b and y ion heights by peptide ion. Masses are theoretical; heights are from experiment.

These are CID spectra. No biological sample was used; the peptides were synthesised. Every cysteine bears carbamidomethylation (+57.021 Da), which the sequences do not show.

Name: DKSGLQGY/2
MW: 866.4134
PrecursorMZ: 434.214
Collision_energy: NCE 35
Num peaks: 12
182.081 32 y1
239.103 44 y2
244.129 32 b2
331.161 6 b3
367.161 18 y3
388.183 3 b4
480.245 3 y4
501.267 18 b5
537.267 6 y5
624.299 100 y6
629.325 53 b6
686.347 24 b7

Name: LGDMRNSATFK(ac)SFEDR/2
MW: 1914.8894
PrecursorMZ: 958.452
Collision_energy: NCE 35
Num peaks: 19
566.257 1 y4
573.281 1 b5
653.289 3 y5
750.365 2 y12++
815.886 100 y13++
823.394 2 y6
845.393 2 b8
873.399 4 y14++
901.910 1 y15++
946.441 1 b9
970.463 2 y7
1071.510 2 y8
1093.510 1 b10
1142.548 2 y9
1229.580 3 y10
1263.615 3 b11
1343.623 4 y11
1626.758 4 b14
1741.785 10 b15

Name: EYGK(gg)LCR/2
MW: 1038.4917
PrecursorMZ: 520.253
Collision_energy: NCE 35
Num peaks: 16
175.119 21 y1
293.113 8 b2
335.150 53 y2
345.689 11 y4++
350.135 2 b3
353.182 3 b5++
374.200 31 y5++
433.197 92 b6++
448.234 100 y3
455.732 24 y6++
592.273 6 b4
690.372 8 y4
705.357 7 b5
747.393 25 y5
865.387 29 b6
910.456 3 y6

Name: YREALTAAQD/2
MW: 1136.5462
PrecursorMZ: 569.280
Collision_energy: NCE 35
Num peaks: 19
262.103 18 y2
320.172 2 b2
333.140 12 y3
403.214 8 b7++
404.178 13 y4
438.732 41 b8++
449.214 2 b3
487.749 9 y9++
502.762 100 b9++
505.225 24 y5
520.251 7 b4
618.309 3 y6
633.336 33 b5
689.346 1 y7
734.383 29 b6
805.420 41 b7
818.389 4 y8
876.457 44 b8
1004.516 1 b9

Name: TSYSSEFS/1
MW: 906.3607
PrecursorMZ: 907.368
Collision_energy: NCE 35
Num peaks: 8
352.150 3 b3
439.182 12 b4
469.193 6 y4
526.214 3 b5
556.225 16 y5
655.257 61 b6
719.288 31 y6
802.325 100 b7

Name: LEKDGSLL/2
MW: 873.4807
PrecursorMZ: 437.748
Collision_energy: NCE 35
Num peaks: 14
132.102 6 y1
243.134 35 b2
245.186 3 y2
371.229 6 b3
372.200 18 b7++
381.206 3 y7++
389.239 1 y4
486.256 4 b4
504.266 3 y5
543.277 2 b5
630.309 6 b6
632.361 100 y6
743.393 35 b7
761.404 17 y7

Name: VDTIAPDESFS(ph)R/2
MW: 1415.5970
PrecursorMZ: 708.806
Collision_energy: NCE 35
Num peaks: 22
215.103 2 b2
316.150 8 b3
342.117 2 y2
410.647 2 y6++
429.234 8 b4
459.174 2 y7++
489.186 2 y3
494.692 3 y8++
500.271 26 b5
551.234 4 y9++
576.218 7 y4
597.324 4 b6
601.758 10 y10++
659.272 61 y11++
820.287 8 y6
841.394 2 b8
917.340 100 y7
988.377 49 y8
1075.494 1 b10
1101.461 4 y9
1202.509 1 y10
1242.493 1 b11

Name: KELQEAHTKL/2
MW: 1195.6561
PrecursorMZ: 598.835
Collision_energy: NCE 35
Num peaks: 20
258.145 3 b2
260.197 11 y2
361.245 8 y3
371.229 4 b3
418.717 2 b7++
469.241 7 b8++
470.267 2 y8++
498.303 11 y4
499.287 4 b4
533.288 100 b9++
534.788 7 y9++
569.341 15 y5
628.330 6 b5
698.383 8 y6
699.367 9 b6
826.442 6 y7
836.426 24 b7
937.474 26 b8
939.526 18 y8
1068.568 15 y9

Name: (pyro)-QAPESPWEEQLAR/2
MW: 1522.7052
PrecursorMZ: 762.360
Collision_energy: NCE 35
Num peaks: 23
246.156 5 y2
280.129 2 b3
359.240 5 y3
409.172 4 b4
487.299 8 y4
496.204 11 b5
514.762 4 y8++
558.278 17 y9++
593.257 2 b6
616.341 16 y5
622.799 1 y10++
671.325 100 y11++
706.844 1 y12++
745.384 25 y6
779.336 4 b7
908.378 9 b8
931.463 4 y7
1028.516 42 y8
1037.421 6 b9
1115.548 14 y9
1165.480 2 b10
1278.564 9 b11
1349.601 9 b12